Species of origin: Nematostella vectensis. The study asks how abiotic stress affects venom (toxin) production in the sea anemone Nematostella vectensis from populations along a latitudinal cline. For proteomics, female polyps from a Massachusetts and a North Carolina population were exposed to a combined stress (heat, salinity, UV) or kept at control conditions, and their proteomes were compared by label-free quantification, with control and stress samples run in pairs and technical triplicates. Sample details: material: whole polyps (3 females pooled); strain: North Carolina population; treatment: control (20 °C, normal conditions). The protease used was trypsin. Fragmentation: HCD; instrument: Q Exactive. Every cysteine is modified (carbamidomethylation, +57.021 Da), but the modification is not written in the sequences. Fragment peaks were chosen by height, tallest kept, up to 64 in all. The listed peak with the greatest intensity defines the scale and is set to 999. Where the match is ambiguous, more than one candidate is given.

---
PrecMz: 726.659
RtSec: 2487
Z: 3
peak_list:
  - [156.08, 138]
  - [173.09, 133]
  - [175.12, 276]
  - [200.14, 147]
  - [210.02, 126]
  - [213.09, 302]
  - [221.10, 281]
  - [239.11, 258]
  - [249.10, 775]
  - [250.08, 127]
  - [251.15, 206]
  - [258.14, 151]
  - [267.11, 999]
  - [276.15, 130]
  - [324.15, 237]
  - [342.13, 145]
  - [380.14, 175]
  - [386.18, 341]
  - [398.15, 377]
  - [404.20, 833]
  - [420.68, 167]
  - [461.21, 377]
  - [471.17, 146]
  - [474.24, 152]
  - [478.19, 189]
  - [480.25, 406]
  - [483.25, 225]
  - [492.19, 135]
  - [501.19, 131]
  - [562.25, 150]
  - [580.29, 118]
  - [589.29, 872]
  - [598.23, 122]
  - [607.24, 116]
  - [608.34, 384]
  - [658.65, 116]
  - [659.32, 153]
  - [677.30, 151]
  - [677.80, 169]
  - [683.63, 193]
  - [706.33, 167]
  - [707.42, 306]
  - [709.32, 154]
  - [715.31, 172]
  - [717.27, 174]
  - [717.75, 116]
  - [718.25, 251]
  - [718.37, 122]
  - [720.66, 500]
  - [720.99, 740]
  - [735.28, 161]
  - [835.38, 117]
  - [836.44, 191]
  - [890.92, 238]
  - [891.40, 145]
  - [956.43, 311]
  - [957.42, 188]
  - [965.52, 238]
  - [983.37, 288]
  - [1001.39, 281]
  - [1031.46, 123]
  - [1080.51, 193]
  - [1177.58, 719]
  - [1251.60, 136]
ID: EHMKEEGCPDEEVKGFEK [99%]
Modifications: only the fixed ones | Share of listed intensity explained: 59% | Cleavages seen: 10 of 17 | Source protein: TCTP domain-containing protein (NEMVEDRAFT_v1g132059, A7SUA9) | Position in protein: 62-79 | Neutral mass: 2176.955 Da | Residues whose order the peaks leave open: E1-H2, K4-C8, G15-F16, E17-K18
Fragment ions: {"b2": 267.11, "y10²⁺": 589.29, "b2-H2O": 249.10, "parent-NH3³⁺": 720.99, "y10": 1177.58, "parent-H2O³⁺": 720.66, "y4": 480.25, "y5": 608.34, "b3": 398.15, "y16²⁺": 956.43, "y6": 707.42, "int. PD": 213.09, "b8-H2O": 983.37, "b8": 1001.39, "a2": 239.11, "y15²⁺": 890.92, "y8²⁺": 483.25, "y9": 1080.51, "y7": 836.44, "b3-H2O": 380.14, "y8-H2O²⁺": 474.24, "y2-H2O": 258.14, "int. PDEE": 471.17, "int. PDE": 342.13, "b8-H2O²⁺": 492.19, "b8²⁺": 501.19, "y2": 276.15, "b10-H2O²⁺": 598.23, "y10-H2O²⁺": 580.29, "b10²⁺": 607.24}